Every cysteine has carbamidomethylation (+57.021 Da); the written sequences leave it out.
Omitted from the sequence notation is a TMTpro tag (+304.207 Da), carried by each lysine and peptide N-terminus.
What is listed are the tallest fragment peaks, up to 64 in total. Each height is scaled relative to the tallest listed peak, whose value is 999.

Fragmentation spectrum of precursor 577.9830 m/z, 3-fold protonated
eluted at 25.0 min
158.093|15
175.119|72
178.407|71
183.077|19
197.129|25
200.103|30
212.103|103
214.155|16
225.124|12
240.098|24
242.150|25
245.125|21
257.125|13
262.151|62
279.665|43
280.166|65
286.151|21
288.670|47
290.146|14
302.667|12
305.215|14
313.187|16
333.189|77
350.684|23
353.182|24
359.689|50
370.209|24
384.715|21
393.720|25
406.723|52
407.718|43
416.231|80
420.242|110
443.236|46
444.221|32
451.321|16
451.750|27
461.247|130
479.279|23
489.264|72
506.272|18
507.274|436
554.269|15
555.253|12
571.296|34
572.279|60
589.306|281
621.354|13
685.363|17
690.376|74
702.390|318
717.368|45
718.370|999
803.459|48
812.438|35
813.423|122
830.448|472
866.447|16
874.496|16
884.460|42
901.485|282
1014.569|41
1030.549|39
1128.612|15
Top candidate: DSPNLAQLQQASR 99%
Molecular formula: C66[13C]7H123N21[15N]2O25; Calculated monoisotopic mass: 1730.9236 Da; Precursor error: +2.1 ppm; Explained intensity: 84%; Bonds covered: 12 of 12; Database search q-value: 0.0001; Protein's organism: Homo sapiens; Precursor neutral mass: 1730.927 Da; Order taken from the database: none
Assignments: y1-NH3+ = 158.093; y1+ = 175.119; int(AQ) = 200.103; int(PN) = 212.103; int(QL-CO) = 214.155; int(QL) = 242.150; y2-NH3+ = 245.125; int(QQ) = 257.125; y2+ = 262.151; y5-H2O++ = 286.151; intact tag = 305.215; int(LAQ) = 313.187; y3+ = 333.189; int(QLQ) = 370.209; y7-H2O++ = 406.723; b1+ = 420.242; y4-H2O+ = 443.236; y4-NH3+ = 444.221; y4+ = 461.247; a2+ = 479.279; b2-H2O+ = 489.264; b2+ = 507.274; y5-H2O+ = 571.296; y5-NH3+ = 572.279; y5+ = 589.306; y6-NH3+ = 685.363; a4+ = 690.376; y6+ = 702.390; b4+ = 718.370; y7-H2O+ = 812.438; y7-NH3+ = 813.423; y7+ = 830.448; y8-NH3+ = 884.460; y8+ = 901.485; y9+ = 1014.569; b7+ = 1030.549; y10+ = 1128.612

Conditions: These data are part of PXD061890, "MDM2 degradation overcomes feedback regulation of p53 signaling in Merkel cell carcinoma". Biological source: Homo sapiens. The protease here was trypsin. Run on Orbitrap Fusion Lumos, fragmented with HCD.